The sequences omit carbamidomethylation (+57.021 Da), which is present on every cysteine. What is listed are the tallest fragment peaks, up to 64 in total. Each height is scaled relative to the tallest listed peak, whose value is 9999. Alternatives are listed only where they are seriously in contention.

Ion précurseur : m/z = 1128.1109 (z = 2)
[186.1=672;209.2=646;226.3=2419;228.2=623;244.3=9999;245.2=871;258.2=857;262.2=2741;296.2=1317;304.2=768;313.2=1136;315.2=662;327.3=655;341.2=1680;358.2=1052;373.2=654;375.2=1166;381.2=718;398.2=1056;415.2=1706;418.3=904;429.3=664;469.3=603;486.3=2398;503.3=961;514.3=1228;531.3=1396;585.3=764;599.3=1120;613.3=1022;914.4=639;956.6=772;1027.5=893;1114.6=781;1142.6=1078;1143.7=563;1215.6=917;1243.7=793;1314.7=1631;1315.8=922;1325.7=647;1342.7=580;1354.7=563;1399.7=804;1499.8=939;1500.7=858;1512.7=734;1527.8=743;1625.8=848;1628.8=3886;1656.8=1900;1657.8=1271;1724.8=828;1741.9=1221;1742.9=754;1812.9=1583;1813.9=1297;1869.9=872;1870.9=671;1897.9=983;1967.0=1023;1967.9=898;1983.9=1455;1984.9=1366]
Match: GVFNLVLGRGETVGQELAGNPK
Conf.: very strong, 99%
PTMs: none | Molecular formula: C99H163N29O31 | Bond coverage: 16 of 21 | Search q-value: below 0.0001 | Stretches of unproven order: G1-F3, G8-R9, G10-E11, P21-K22
Peak annotations:
* 244.3 = y2
* 304.2 = b3
* 341.2 = y3-NH3
* 358.2 = y3
* 398.2 = y4-NH3
* 415.2 = y4
* 418.3 = b4
* 469.3 = y5-NH3
* 486.3 = y5
* 503.3 = a5
* 514.3 = b5-NH3
* 531.3 = b5
* 599.3 = y6
* 613.3 = b6-NH3
* 956.6 = b9
* 1114.6 = a11
* 1142.6 = b11
* 1143.7 = b11 iso1
* 1243.7 = b12
* 1314.7 = a13
* 1325.7 = b13-NH3
* 1342.7 = b13
* 1399.7 = b14
* 1499.8 = a15
* 1512.7 = y15
* 1527.8 = b15
* 1625.8 = y16
* 1628.8 = a16
* 1656.8 = b16
* 1657.8 = b16 iso1
* 1724.8 = y17
* 1897.9 = b19

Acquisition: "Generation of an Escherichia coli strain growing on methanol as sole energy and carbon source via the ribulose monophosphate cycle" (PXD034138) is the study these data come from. The specimen is from Escherichia coli. The study compares the proteome of an ancestral methanol-dependent Escherichia coli strain (BW25113 ΔfrmA ΔtpiA expressing mdh, hps and phi) grown on methanol plus pyruvate with that of an evolved synthetic methylotroph grown on methanol alone. Five biological replicate cultures per strain were harvested at mid-exponential phase and analysed by label-free proteomics. Sample details: material: cells. The digestion used trypsin. These spectra were measured on Orbitrap Fusion Lumos. MS2 resolution: low (0.5 m/z tolerance).